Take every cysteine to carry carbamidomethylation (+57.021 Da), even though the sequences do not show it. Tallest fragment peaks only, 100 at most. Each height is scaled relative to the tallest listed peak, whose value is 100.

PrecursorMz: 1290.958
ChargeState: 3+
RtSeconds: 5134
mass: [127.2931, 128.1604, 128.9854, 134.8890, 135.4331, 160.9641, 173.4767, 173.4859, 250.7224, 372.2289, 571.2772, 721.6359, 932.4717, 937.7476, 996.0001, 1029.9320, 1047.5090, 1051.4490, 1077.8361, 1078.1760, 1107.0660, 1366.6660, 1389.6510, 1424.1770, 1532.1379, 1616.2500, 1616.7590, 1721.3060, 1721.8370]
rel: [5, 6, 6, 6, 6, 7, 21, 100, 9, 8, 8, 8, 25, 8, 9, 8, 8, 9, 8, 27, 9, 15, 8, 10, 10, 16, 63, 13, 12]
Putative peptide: VTTGAPIPCGADAVVQVEDTELIRESDDGTEELEVR (about even, 60%)
Peak labels: y8 = 932.4717, y9 = 1047.5090, y17²⁺ = 996.0001, y29²⁺ = 1616.2500, y31²⁺ = 1721.3060

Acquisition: The specimen is from Homo sapiens. Experimental condition: strain: HEK293 (PKR suppressed); material: cells; time: 48 h after transfection; extract: GFP-Trap pull-down, tryptic digest. Proteins were subjected to digestion with trypsin. The measurements were made on Orbitrap Fusion.